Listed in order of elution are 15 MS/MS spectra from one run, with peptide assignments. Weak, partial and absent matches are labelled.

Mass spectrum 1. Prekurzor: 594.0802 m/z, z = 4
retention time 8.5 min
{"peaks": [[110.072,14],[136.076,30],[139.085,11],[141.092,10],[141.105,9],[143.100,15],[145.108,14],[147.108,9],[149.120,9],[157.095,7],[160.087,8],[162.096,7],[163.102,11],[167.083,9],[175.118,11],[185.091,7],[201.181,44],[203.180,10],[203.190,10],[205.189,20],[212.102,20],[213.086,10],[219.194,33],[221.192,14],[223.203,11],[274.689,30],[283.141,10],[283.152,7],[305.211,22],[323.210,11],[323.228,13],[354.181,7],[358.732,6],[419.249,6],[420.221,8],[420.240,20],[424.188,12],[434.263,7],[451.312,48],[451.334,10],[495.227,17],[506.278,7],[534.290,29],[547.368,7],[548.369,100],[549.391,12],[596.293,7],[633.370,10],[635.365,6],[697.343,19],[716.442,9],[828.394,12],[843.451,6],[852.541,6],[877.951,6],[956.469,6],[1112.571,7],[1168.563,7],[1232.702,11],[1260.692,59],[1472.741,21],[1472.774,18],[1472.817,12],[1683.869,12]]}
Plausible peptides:
1. [+304.2054]-N[+0.9840]NYMK[+304.2054]PDPNAAPK[+304.2054] (confidence 90%)
2. [+304.2054]-NN[+0.9840]YMK[+304.2054]PDPNAAPK[+304.2054] (confidence 5%)
Same sequence; the site is what is uncertain.
Chemical formula: C84[13C]21H169N26[15N]3O30S
Precursor mass error: -0.4 ppm
Source protein: H15 domain-containing protein (Ahy_A03g011320, A0A445DQF1)
Neutral mass: 2372.292 Da
Order not fixed by the main ion series: P6-D7, P8-N9
Annotation, assuming the first:
mz,ion
451.31,y1
548.37,y2
274.69,y2(2+)
420.24,b1
534.29,b2
697.34,b3
828.39,b4
1260.69,b5
1472.77,b7
1683.87,b9
877.95,b10(2+)
506.28,a2
1232.70,a5
185.09,int. PD-28
212.10,int. PN
213.09,int. PD
283.14,int. PNA
136.08,imm Y
305.21,tag ion

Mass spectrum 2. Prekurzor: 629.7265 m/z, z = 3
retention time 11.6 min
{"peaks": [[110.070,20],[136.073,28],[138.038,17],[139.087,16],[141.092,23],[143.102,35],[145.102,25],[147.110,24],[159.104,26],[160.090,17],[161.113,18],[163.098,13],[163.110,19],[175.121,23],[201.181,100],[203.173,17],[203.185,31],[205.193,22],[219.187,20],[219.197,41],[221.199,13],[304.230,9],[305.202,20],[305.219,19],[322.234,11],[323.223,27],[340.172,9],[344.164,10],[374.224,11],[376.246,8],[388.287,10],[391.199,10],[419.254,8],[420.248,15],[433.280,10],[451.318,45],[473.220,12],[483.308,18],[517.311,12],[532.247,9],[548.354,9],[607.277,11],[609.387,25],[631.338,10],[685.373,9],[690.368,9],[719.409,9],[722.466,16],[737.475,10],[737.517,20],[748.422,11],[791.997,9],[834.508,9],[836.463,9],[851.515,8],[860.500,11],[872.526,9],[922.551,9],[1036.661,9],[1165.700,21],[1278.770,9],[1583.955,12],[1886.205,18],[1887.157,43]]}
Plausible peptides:
1. [+304.2054]-K[+304.2054]VQ[+0.9840]AEVATK[+304.2054] (confidence 60%)
Neutral mass: 1886.158 Da
Annotation:
mz,ion
451.32,y1
722.47,y4
851.52,y5
922.55,y6
737.52,b1
483.31,b3(2+)
1036.66,b4
1165.70,b5
1887.16,parent

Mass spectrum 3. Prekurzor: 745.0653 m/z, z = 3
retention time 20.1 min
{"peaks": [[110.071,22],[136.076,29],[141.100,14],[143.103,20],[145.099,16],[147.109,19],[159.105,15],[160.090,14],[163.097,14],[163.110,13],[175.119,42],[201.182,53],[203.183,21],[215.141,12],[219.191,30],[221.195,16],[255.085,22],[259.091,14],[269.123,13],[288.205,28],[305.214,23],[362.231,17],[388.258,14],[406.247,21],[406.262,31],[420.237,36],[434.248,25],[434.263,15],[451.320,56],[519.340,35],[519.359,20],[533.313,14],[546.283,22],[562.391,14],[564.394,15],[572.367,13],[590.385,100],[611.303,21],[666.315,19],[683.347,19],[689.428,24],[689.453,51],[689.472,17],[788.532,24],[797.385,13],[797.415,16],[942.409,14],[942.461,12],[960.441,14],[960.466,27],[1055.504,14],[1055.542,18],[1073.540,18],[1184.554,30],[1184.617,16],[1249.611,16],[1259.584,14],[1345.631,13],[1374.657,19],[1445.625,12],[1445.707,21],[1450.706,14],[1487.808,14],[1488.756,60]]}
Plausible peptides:
1. [+304.2054]-TIAVVAN[+0.9840]GEIYNHEELR (confidence 85%)
Chemical formula: C91[13C]7H157N26[15N]O32
Precursor mass error: +2.1 ppm
Neutral mass: 2232.174 Da
Order not fixed by the main ion series: A6-N7, G8-E9
Annotation:
mz,ion
175.12,y1
288.21,y2
546.28,y4
683.35,y5
797.39,y6
960.44,y7
1073.54,y8
1259.58,y10
406.26,b1
519.34,b2
590.39,b3
689.45,b4
788.53,b5
666.32,y5-17
942.46,y7-18
1055.54,y8-18
1184.55,y9-18
572.37,b3-18
562.39,a3
110.07,imm H
136.08,imm Y
305.21,tag ion

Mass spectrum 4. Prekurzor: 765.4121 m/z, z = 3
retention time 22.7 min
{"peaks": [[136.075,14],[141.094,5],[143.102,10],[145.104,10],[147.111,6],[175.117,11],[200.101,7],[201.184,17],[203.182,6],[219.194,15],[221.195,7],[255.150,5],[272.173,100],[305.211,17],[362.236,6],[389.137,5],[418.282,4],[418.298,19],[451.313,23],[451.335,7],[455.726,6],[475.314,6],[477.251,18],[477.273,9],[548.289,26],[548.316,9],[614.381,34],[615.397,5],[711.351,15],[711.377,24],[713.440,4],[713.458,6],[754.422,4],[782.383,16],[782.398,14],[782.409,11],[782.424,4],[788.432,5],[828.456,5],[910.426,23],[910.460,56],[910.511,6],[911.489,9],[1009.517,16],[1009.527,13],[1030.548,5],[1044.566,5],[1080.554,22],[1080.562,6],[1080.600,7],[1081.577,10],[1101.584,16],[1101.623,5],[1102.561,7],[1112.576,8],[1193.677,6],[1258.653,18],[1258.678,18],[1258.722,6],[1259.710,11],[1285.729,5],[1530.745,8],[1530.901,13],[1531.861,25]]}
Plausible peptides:
1. [+304.2054]-GN[+0.9840]AYAQVAIGTDDVYK[+304.2054] (confidence 95%)
Chemical formula: C88[13C]14H160N24[15N]2O33
Precursor mass error: +4.1 ppm
Source protein: Lactoylglutathione lyase (Ahy_A04g021207, A0A445DJL0)
Neutral mass: 2293.214 Da
Order not fixed by the main ion series: N2-A3, T11-D13
Annotation:
mz,ion
451.31,y1
614.38,y2
713.46,y3
1044.57,y6
1101.58,y7
362.24,b1
548.29,b3
711.35,b4
782.40,b5
910.46,b6
1009.53,b7
1080.56,b8
136.08,imm Y
305.21,tag ion

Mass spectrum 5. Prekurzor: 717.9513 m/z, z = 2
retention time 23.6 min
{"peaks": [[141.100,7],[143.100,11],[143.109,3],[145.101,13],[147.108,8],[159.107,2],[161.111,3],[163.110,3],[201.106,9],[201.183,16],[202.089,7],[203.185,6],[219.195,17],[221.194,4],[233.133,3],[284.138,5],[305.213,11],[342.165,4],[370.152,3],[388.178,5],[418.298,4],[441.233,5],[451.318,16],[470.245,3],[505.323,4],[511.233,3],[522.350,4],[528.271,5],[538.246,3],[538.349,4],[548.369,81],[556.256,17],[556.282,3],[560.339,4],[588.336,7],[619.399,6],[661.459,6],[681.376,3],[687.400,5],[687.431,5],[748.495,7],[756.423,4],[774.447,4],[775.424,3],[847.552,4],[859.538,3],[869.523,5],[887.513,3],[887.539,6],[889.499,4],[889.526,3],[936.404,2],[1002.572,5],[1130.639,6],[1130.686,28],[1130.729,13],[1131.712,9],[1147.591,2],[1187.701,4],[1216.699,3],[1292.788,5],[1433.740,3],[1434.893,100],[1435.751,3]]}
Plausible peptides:
1. [+304.2054]-PWVSLPK[+304.2054] (confidence 95%)
Chemical formula: C55[13C]14H111N15[15N]2O15
Precursor mass error: +1.7 ppm
Neutral mass: 1433.888 Da
Order not fixed by the main ion series: P1-W2
Annotation:
mz,ion
451.32,y1
548.37,y2
661.46,y3
748.50,y4
847.55,y5
588.34,b2
687.40,b3
774.45,b4
887.54,b5
756.42,b4-18
869.52,b5-18
560.34,a2
859.54,a5
1434.89,parent
305.21,tag ion

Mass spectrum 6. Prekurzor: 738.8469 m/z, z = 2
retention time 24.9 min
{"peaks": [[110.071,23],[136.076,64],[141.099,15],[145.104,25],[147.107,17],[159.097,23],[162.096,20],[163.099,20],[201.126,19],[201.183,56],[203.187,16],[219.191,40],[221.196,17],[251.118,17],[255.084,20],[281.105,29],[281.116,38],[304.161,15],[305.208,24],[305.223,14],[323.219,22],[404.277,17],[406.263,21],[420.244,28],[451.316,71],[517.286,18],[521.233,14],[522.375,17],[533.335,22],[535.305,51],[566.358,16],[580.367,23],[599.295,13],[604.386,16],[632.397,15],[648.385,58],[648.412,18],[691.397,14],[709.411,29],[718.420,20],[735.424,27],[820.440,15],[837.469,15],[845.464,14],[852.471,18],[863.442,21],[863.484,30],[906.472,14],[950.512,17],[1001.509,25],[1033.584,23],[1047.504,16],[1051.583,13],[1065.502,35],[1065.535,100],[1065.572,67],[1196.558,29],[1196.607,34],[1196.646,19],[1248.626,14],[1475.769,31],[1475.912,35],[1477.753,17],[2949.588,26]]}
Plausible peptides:
1. [+304.2054]-TELSQSDMFD (confidence 99%)
Chemical formula: C55[13C]7H97N14[15N]O24S
Precursor mass error: +2.4 ppm
Neutral mass: 1475.679 Da
Order not fixed by the main ion series: F9-D10
Annotation:
mz,ion
281.12,y2
406.26,b1
535.31,b2
648.39,b3
735.42,b4
863.48,b5
950.51,b6
1065.54,b7
1196.56,b8
517.29,b2-18
845.46,b5-18

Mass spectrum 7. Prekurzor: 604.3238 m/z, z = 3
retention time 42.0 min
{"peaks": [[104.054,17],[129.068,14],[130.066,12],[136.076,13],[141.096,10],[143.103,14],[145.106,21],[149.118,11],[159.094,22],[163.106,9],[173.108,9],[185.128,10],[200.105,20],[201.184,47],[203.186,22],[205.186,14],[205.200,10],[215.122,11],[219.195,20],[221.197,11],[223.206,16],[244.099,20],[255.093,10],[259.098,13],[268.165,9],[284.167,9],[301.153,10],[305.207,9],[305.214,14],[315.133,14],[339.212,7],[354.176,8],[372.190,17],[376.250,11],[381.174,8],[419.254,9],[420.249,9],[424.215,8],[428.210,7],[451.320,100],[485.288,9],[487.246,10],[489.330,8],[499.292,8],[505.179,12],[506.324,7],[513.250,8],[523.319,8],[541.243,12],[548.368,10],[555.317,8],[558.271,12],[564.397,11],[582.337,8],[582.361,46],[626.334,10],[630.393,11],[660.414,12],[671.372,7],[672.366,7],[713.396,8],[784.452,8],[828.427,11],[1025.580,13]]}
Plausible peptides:
1. WTAQALLAGADMMK[+304.2054] (confidence 85%)
Chemical formula: C73[13C]7H131N20[15N]O22S2
Precursor mass error: +3.9 ppm
Source protein: Eukaryotic translation initiation factor 3 subunit D (Ahy_A10g051089, A0A444WYH7)
Neutral mass: 1809.950 Da
Order not fixed by the main ion series: W1-A5, L6-A10
Annotation:
mz,ion
451.32,y1
582.36,y2
713.40,y3
828.43,y4
558.27,b5
541.24,b5-17
200.11,int. AGA
301.15,int. TAQ
315.13,int. AGAD
372.19,int. TAQA
104.05,imm M
159.09,imm W
305.21,tag ion

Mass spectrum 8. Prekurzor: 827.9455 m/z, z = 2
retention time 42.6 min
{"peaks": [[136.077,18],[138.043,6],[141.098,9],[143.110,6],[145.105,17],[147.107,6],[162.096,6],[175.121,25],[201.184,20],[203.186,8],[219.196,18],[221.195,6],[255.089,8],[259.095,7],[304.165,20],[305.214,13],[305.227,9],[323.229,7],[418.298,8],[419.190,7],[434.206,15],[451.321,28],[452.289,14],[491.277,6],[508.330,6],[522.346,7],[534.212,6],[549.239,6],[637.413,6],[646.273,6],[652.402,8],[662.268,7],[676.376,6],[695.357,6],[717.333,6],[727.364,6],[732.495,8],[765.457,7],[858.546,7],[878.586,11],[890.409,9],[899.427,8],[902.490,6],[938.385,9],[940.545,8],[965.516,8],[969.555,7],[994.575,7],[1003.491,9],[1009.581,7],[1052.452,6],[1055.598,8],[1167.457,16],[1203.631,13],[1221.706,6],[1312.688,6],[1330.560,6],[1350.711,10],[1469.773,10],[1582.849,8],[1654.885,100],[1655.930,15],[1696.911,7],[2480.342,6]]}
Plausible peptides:
1. [+304.2054]-FTVLLMPN[+0.9840]GSDR (confidence 85%)
Chemical formula: C66[13C]7H119N18[15N]O22S
Precursor mass error: +3.7 ppm
Neutral mass: 1653.876 Da
Order not fixed by the main ion series: T2-V3, G9-D11
Annotation:
mz,ion
175.12,y1
434.21,y4
549.24,y5
646.27,y6
890.41,y8
1003.49,y9
1203.63,y11
452.29,b1
652.40,b3
878.59,b5
1221.71,b8
1654.89,parent
305.21,tag ion

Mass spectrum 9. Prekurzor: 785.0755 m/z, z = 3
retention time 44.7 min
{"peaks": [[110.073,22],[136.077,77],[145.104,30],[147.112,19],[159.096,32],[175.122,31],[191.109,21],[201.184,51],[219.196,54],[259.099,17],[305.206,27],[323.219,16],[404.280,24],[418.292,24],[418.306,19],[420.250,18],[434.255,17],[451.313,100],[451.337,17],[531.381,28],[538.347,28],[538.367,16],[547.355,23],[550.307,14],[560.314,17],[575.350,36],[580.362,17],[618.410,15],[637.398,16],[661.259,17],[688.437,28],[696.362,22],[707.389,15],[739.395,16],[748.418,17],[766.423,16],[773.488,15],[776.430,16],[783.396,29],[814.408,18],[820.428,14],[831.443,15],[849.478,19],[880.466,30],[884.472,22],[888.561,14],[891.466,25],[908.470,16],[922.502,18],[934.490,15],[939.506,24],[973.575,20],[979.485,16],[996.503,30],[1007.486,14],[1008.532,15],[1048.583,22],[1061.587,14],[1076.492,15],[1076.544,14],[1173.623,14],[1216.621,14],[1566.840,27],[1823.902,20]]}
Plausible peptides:
1. [+304.2054]-N[+0.9840]TIEDESVVLGAGAFEVAAR (confidence 45%)
Neutral mass: 2352.205 Da
Annotation:
mz,ion
175.12,y1
820.43,y8
891.47,y9
1061.59,y11
1007.49,b6
908.47,y18-17(2+)
1076.49,b7-18
979.49,a6

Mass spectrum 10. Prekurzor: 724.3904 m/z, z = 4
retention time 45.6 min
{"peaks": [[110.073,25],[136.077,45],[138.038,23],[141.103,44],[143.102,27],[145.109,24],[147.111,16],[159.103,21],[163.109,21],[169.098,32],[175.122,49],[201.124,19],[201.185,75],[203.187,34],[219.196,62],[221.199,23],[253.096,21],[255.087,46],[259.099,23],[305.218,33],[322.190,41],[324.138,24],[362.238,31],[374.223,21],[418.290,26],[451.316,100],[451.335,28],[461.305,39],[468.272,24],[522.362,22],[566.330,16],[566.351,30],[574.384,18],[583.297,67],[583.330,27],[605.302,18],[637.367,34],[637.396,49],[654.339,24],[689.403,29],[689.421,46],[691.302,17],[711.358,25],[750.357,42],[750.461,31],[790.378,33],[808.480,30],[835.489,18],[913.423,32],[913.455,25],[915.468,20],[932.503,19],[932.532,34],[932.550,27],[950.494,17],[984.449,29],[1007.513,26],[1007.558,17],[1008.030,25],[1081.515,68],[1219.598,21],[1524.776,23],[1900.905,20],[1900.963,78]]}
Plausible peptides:
1. [+304.2054]-YN[+0.9840]AGIAFNRPDFSAALMLADK[+304.2054] (confidence 99%)
Chemical formula: C117[13C]14H204N32[15N]2O37S
Precursor mass error: +2.3 ppm
Source protein: Mitochondrial outer membrane protein porin (Ahy_A01g001510, A0A445ENH5)
Neutral mass: 2893.532 Da
Order not fixed by the main ion series: I5-D11, F12-A14, L18-A19
Annotation:
mz,ion
451.32,y1
566.35,y2
750.46,y4
468.27,b1
583.30,b2
654.34,b3
711.36,b4
1524.78,b11
915.47,b14(2+)
1900.96,b15
1007.51,b16(2+)
136.08,imm Y

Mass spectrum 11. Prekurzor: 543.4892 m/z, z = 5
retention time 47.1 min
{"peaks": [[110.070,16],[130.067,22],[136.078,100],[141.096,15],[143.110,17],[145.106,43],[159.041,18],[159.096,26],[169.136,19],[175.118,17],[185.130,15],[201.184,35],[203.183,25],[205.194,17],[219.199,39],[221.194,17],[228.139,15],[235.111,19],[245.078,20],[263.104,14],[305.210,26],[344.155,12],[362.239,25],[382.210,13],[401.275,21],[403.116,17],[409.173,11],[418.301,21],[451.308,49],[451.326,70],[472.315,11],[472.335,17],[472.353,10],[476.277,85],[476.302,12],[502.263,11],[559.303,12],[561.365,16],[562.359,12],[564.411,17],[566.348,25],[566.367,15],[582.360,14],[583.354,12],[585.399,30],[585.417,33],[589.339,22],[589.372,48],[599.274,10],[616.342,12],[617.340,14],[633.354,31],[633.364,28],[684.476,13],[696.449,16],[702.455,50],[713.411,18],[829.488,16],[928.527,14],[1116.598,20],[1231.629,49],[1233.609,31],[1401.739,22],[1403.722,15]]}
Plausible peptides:
1. [+304.2054]-GNLLYTAYGSN[+0.9840]GQWGLFDK[+304.2054] (confidence 70%)
2. [+304.2054]-GNLLYTAYGSNGQWGLFDK[+304.2054] isolated at M+1 (confidence 5%)
The extra dalton could be deamidation or an isotope peak.
Neutral mass: 2712.410 Da
Annotation, assuming the first:
mz,ion
451.33,y1
566.35,y2
713.41,y3
362.24,b1
476.28,b2
589.37,b3
702.46,b4
561.37,a3
136.08,imm Y
159.10,imm W

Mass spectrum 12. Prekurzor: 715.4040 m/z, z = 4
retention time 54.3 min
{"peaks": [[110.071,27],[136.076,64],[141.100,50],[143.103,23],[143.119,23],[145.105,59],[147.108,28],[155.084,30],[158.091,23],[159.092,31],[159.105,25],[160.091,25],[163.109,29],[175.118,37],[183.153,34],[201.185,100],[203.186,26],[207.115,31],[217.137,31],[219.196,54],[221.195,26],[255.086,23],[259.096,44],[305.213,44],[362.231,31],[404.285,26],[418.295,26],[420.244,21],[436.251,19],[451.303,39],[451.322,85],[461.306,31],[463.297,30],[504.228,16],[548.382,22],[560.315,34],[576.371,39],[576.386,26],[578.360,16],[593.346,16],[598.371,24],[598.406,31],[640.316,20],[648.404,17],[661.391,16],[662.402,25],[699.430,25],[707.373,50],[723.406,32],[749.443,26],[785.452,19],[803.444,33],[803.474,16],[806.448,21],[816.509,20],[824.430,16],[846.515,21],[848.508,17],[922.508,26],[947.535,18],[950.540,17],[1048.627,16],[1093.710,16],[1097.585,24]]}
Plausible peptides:
1. [+304.2054]-QLDK[+304.2054]PFLM[+15.9949]PIEDVFSIQGR isolated at M+1 (confidence 55%)
Neutral mass: 2857.587 Da (M+1 peak)
Annotation:
mz,ion
175.12,y1
560.32,y5
707.37,y6
806.45,y7
661.39,b3
158.09,y1-17
305.21,tag ion

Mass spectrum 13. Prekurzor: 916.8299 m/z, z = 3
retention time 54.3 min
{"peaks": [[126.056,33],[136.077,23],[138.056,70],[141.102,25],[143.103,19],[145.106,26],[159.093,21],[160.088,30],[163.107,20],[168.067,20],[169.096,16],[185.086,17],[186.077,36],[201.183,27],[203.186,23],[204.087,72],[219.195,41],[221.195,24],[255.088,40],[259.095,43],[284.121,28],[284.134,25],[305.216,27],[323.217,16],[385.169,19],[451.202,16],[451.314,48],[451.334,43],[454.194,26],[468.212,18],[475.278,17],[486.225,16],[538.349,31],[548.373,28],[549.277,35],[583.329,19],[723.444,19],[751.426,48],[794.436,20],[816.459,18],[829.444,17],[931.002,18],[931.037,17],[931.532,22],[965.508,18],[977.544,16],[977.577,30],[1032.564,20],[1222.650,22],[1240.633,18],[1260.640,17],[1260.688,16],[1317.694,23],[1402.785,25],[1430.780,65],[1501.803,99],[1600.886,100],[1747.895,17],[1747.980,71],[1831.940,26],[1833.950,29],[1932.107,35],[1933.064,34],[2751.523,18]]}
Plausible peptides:
1. [+304.2054]-MPERNVVSWNTIITALARC[+57.0215]GR (confidence 25%)
2. [+304.2054]-Q[+0.9840]DLPSWLTQQDLAYFVSK[+304.2054] (confidence 10%)
More than one peptide fits the precursor and some of the fragments.
Neutral mass: 2747.468 Da
Annotation, assuming the first:
mz,ion
159.09,imm W

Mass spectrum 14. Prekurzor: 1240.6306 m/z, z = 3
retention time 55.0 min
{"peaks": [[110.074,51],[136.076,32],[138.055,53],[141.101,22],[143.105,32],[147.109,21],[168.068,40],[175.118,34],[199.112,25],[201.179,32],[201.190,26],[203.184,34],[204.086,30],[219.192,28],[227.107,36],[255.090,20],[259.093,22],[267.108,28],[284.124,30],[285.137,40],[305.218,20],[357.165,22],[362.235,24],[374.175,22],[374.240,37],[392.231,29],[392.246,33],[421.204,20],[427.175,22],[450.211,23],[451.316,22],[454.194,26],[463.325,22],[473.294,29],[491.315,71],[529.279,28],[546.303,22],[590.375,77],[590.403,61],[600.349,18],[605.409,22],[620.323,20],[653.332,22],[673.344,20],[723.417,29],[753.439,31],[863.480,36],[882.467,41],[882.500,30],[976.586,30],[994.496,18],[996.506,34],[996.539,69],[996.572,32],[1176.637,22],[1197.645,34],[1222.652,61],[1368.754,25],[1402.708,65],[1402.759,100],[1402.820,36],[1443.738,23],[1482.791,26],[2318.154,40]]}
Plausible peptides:
1. [+304.2054]-SVVYENPEFLSYFHEATPEAELGFLNIGSR (confidence 90%)
Chemical formula: C164[13C]7H251N40[15N]O52
Precursor mass error: +6.4 ppm
Neutral mass: 3718.870 Da
Order not fixed by the main ion series: P7-L10, S11-Y12, F13-T17, A20-L22, G23-L25, N26-S29
Annotation:
mz,ion
175.12,y1
546.30,y5
863.48,y8
1176.64,y11
653.33,y12(2+)
1402.71,y13
994.50,y18(2+)
392.25,b1
491.32,b2
590.38,b3
753.44,b4
882.50,b5
996.54,b6
1482.79,b10
2318.15,b17
529.28,y5-17
473.29,b2-18
463.33,a2
374.18,int. PEF
110.07,imm H
136.08,imm Y

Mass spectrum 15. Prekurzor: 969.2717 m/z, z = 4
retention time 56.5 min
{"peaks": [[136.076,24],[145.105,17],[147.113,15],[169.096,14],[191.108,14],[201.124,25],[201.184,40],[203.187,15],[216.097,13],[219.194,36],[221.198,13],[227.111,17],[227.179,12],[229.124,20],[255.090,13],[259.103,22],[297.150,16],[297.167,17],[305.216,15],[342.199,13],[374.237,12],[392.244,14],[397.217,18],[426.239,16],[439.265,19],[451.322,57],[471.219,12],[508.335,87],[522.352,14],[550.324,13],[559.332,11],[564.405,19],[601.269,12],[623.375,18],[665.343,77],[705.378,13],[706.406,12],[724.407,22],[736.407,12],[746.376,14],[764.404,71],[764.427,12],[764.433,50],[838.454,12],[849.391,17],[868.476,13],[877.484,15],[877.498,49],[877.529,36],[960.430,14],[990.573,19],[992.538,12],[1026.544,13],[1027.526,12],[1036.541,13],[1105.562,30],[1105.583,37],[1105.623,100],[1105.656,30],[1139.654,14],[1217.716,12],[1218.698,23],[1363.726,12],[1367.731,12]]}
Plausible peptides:
1. [+304.2054]-SGTDVLLDLLSVGSPAQSSSSTVDILTSNTN[+0.9840]GK[+304.2054] isolated at M+1 (confidence 85%)
Chemical formula: C150[13C]14H278N42[15N]2O62
Source protein: AP-1 complex subunit gamma (Ahy_A05g025337, A0A445D8A2)
Neutral mass: 3873.058 Da (M+1 peak)
Order not fixed by the main ion series: G2-T3, L10-V23, D24-L26, T27-S28
Annotation:
mz,ion
451.32,y1
508.34,y2
623.38,y3
724.41,y4
838.45,y5
1026.54,y7
1367.73,y10
392.24,b1
550.32,b3
665.34,b4
764.40,b5
877.50,b6
990.57,b7
1105.62,b8
1218.70,b9
706.41,y4-18
169.10,int. PA
201.12,int. LS
216.10,int. QS
471.22,int. PAQSS
305.22,tag ion

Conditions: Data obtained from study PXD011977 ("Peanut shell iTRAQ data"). Source organism: Arachis hypogaea. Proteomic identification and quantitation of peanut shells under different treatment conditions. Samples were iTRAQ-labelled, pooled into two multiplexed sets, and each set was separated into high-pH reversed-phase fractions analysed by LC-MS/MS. Sample details: run type: fraction series; material: shell; extract: high-pH reversed-phase peptide fraction; itraq channels: mixed treatment conditions. For digestion, trypsin was used. Analysis was carried out on TripleTOF 5600.